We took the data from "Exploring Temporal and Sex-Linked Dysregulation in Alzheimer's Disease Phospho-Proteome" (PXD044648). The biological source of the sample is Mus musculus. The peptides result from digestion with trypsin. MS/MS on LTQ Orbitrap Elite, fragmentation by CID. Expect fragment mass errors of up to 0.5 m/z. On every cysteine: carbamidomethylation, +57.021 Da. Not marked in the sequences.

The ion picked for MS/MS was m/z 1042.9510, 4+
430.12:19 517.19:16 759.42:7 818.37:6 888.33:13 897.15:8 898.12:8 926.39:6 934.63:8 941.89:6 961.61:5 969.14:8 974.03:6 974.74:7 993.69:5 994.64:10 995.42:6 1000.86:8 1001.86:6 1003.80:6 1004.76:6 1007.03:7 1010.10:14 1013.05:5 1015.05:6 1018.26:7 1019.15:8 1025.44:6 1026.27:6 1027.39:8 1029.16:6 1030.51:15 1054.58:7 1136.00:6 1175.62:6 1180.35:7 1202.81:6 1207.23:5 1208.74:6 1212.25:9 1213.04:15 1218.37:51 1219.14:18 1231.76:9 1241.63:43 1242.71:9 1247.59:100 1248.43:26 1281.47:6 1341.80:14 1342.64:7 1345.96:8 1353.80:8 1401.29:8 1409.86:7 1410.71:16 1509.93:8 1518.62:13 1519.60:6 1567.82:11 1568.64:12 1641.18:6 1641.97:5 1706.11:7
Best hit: QQQQQQQQQQQEQQHSS[Phospho]FEDELSEVFENQSPDAK (confidence 0.40); else QQQQQQQQQQQEQQHS[Phospho]SFEDELSEVFENQSPDAK (confidence 0.25); else QQQQQQQQQQQEQQHSSFEDELS[Phospho]EVFENQSPDAK (confidence 0.25)
The site of the modification is ambiguous.
From protein: Chromogranin-A (Chga, P26339); Protein's organism: Mus musculus; Measured neutral mass: 4167.775 Da
Ions assigned (best match): y4 = 430.12; y5 = 517.19; y7 = 759.42; y8 = 888.33; b7 = 897.15; b16^2+ = 1010.10; b8 = 1025.44; y18-H3PO4^2+ = 1027.39; b29^3+ = 1218.37; b19^2+ = 1231.76; b10 = 1281.47; b21^2+ = 1353.80; b25-H3PO4^2+ or b24^2+ = 1518.62; b25^2+ = 1567.82; b26^2+ = 1641.18